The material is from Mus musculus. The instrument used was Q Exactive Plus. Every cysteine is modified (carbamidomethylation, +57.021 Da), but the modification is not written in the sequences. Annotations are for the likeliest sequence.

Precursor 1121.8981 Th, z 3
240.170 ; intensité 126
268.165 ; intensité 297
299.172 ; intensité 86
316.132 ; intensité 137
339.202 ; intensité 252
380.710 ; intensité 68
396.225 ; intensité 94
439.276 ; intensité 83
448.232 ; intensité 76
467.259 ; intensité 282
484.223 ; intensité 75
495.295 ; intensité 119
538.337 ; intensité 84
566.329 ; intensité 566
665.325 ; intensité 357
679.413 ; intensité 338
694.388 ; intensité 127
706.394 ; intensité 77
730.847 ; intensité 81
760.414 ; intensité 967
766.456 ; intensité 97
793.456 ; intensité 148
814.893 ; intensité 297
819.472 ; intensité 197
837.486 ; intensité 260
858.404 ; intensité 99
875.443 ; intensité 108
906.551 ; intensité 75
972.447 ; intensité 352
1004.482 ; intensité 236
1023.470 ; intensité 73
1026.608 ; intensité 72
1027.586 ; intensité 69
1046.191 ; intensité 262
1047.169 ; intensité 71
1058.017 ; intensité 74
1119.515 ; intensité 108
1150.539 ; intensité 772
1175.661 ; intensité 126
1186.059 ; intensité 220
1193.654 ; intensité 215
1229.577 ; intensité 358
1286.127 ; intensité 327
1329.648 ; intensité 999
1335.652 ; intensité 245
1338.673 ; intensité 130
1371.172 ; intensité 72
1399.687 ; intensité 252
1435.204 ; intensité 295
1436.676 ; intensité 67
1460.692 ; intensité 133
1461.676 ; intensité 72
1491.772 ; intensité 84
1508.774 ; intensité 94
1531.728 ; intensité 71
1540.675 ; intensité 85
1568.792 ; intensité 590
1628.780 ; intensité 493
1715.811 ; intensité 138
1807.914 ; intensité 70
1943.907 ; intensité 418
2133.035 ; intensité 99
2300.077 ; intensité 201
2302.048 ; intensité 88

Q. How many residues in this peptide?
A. Peptide length = 33 residues.

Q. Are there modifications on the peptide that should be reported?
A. No modifications to list.

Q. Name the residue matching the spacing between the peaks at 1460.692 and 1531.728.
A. That is a gap of 71.036, so it matches alanine (A) (residue mass 71.037).

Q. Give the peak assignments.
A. {"448.232": "y3", "760.414": "y6", "380.710": "y6^2", "875.443": "y7", "1004.482": "y8", "1119.515": "y9", "1329.648": "y11", "665.325": "y11^2", "1460.692": "y12", "730.847": "y12^2", "1531.728": "y13", "1628.780": "y14", "814.893": "y14^2", "1715.811": "y15", "858.404": "y15^2", "1943.907": "y17", "972.447": "y17^2", "2300.077": "y21", "1150.539": "y21^2", "1186.059": "y22^2", "1229.577": "y23^2", "1286.127": "y24^2", "1335.652": "y25^2", "1371.172": "y26^2", "1399.687": "y27^2", "1435.204": "y28^2", "1568.792": "y31^2", "1046.191": "y31^3", "495.295": "b5", "566.329": "b6", "694.388": "b8", "793.456": "b9", "906.551": "b10", "538.337": "a6", "268.165": "int. PGI", "299.172": "int. GIAG", "316.132": "int. PMS", "339.202": "int. PGIA", "396.225": "int. QPGI", "467.259": "int. PGIAGA", "484.223": "int. PMSPA", "1461.676": "y12 isotope"}

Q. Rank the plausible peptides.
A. VQPGIAGAVISAPASTPMSPAMPLDEDPSKLCR, 0.99